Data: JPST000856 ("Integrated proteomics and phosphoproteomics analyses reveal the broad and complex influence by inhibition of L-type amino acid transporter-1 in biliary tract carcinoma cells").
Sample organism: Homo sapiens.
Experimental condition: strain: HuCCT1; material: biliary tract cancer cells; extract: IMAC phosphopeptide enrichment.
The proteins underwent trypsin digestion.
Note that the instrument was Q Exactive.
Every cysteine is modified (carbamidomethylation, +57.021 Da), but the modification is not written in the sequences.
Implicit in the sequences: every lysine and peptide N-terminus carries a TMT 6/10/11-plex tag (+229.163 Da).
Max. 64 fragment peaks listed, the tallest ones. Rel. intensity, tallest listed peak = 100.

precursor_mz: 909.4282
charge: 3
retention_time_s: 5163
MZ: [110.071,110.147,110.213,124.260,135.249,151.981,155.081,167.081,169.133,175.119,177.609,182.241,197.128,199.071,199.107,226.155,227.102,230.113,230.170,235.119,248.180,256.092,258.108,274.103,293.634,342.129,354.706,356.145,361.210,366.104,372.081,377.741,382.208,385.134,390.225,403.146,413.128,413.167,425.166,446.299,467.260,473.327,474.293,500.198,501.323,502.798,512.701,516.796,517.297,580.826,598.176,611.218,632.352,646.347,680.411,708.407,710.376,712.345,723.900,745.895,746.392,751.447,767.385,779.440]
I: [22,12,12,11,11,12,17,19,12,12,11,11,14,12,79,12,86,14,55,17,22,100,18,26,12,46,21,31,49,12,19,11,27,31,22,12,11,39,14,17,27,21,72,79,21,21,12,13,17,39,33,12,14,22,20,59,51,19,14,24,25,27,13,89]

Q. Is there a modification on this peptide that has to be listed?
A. The answer is yes: phosphorylation on S22.

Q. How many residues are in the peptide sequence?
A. A total of 23 residues.

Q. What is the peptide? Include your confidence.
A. MLPHAPGVQMQAIPEDAIPEES[Phospho]G
Probability: 0.99

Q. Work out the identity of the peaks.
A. 779.440 b5, 227.102 int. PE, 199.107 int. PE-CO, 500.198 y5-H3PO4, 474.293 b2, 708.407 b4, 230.170 intact tag, 710.376 b11^2, 361.210 b1, 342.129 int. PED, 413.167 int. PEDA, 580.826 b9^2, 598.176 y5, 356.145 int. PEE, 751.447 a5, 467.260 b7^2, 382.208 int. PGVQ, 274.103 y3-H3PO4, 746.392 b12^2 M+1, 745.895 b12^2, 110.071 imm(H), 646.347 b10^2, 390.225 b5^2, 354.706 b4^2, 680.411 a4, 372.081 y3, 446.299 a2, 155.081 int. PG, 235.119 int. PH, 516.796 b8^2, 403.146 y4-H3PO4

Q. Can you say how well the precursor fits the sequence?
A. The calculated m/z is 909.4305, so the error is -2.5 ppm.

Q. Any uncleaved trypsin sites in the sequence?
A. Zero missed sites.